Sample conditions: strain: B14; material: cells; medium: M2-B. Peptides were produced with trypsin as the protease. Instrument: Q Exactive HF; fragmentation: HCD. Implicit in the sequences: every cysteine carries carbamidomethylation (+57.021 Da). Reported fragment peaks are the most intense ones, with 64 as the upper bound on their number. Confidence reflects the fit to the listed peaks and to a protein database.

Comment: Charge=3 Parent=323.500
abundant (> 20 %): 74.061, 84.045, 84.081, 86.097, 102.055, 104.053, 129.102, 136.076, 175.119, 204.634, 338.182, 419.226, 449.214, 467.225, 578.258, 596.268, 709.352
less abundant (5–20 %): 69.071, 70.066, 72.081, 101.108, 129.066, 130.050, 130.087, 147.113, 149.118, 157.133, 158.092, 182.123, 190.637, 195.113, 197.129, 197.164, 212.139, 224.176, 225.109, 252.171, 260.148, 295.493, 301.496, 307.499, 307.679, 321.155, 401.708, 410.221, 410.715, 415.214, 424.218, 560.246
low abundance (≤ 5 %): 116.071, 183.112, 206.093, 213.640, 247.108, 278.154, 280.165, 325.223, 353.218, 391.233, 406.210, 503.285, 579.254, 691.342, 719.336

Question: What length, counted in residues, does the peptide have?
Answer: A total of 7 residues.

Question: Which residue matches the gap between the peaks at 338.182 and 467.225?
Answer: Here the gap is 129.043, a match for glutamate (E) with its residue mass of 129.043.

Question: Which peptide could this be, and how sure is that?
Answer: MKIEEYR (confident, 99%)

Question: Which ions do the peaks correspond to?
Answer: 84.08 = K-NH3 immonium, 338.18 = y2, 86.10 = L/I immonium, 104.05 = M immonium, 175.12 = y1, 596.27 = y4, 709.35 = y5, 84.05 = E-H2O immonium, 467.23 = y3, 449.21 = y3-H2O, 102.06 = E immonium, 136.08 = Y immonium, 419.23 = y6^2, 578.26 = y4-H2O, 410.72 = y6-NH3^2, 158.09 = y1-NH3, 321.16 = y2-NH3, 410.22 = y6-H2O^2, 101.11 = K immonium, 225.11 = y3-H2O^2, 691.34 = y5-H2O

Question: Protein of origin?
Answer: Uncharacterized protein (PBR_0969, D8DXC1), residues 1 to 7.